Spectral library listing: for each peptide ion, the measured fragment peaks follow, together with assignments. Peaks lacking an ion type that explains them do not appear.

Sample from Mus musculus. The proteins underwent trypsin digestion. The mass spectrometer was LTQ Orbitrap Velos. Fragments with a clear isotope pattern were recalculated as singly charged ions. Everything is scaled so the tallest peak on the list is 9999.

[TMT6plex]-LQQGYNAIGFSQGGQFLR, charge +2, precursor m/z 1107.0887
moz=175.121 ab=2189 assignment=y1
moz=230.172 ab=5231 assignment=whole tag
moz=315.263 ab=2228 assignment=a1
moz=343.257 ab=2964 assignment=b1
moz=418.245 ab=631 assignment=y3-NH3
moz=443.326 ab=657 assignment=a2
moz=471.319 ab=2519 assignment=b2
moz=571.381 ab=607 assignment=a3
moz=599.380 ab=1213 assignment=b3
moz=656.393 ab=1097 assignment=b4
moz=819.473 ab=907 assignment=b5
moz=892.475 ab=753 assignment=y8
moz=933.506 ab=2107 assignment=b6
moz=1004.555 ab=1550 assignment=b7
moz=1079.550 ab=573 assignment=y10-NH3
moz=1096.561 ab=2736 assignment=y10
moz=1098.584 ab=2381 assignment=prec-NH3²⁺
moz=1117.650 ab=1781 assignment=b8
moz=1209.653 ab=892 assignment=y11
moz=1280.697 ab=783 assignment=y12
moz=1321.731 ab=572 assignment=b10
moz=1394.707 ab=803 assignment=y13
moz=1614.804 ab=965 assignment=y15
moz=1742.881 ab=584 assignment=y16
moz=1870.974 ab=590 assignment=y17
moz=2213.186 ab=9999 assignment=prec
Est. probability: 99%

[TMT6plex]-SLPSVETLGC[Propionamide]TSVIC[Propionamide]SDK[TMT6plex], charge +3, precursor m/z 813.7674
moz=578.338 ab=4172 assignment=y3
moz=614.373 ab=1246 assignment=b4
moz=752.388 ab=9999 assignment=y4
moz=842.489 ab=2248 assignment=b6
moz=865.472 ab=8798 assignment=y5
moz=943.531 ab=4409 assignment=b7
moz=1051.563 ab=980 assignment=y7
moz=1056.612 ab=2761 assignment=b8
moz=1113.641 ab=6635 assignment=b9
moz=1152.615 ab=1272 assignment=y8
Est. probability: 99%